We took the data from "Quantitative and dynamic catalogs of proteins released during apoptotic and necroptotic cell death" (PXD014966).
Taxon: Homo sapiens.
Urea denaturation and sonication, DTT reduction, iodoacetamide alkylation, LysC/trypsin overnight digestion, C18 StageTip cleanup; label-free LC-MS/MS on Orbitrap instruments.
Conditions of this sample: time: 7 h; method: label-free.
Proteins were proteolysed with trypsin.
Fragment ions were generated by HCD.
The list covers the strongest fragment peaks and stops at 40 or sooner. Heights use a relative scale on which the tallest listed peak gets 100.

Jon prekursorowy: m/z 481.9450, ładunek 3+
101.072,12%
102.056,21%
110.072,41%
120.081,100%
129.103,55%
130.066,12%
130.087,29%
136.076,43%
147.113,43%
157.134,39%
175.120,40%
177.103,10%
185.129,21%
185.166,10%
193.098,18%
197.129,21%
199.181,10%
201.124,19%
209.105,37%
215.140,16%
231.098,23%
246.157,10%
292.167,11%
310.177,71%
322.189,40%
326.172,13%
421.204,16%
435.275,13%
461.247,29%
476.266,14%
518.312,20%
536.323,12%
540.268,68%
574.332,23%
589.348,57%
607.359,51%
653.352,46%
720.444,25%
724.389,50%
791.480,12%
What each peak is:
* 102.06 = imm E
* 110.07 = imm H
* 129.10 = y1-H2O
* 130.09 = y1-NH3
* 136.08 = imm Y
* 147.11 = y1
* 157.13 = int(AL-CO)
* 185.13 = int(AL)
* 197.13 = int(LT-H2O)
* 209.11 = b2
* 215.14 = int(LT)
* 231.10 = int(TE)
* 292.17 = y2-H2O
* 310.18 = y2
* 322.19 = b3
* 435.28 = b4
* 476.27 = precursor-NH3+++
* 518.31 = b5-H2O
* 536.32 = b5
* 540.27 = y4
* 589.35 = b6-H2O
* 607.36 = b6
* 653.35 = y5
* 720.44 = b7
* 724.39 = y6
* 791.48 = b8
Best candidate: AHILTALAITEYK (0.99)
Calculated monoisotopic mass: 1442.8133 Da; Explained intensity: 73%; Backbone bonds with an ion: 10 of 12; From protein: Superkiller complex protein 3 (SKIC3, Q6PGP7); Observed mass: 1442.813 Da; Stretches of unproven order: A1-H2, T10-E11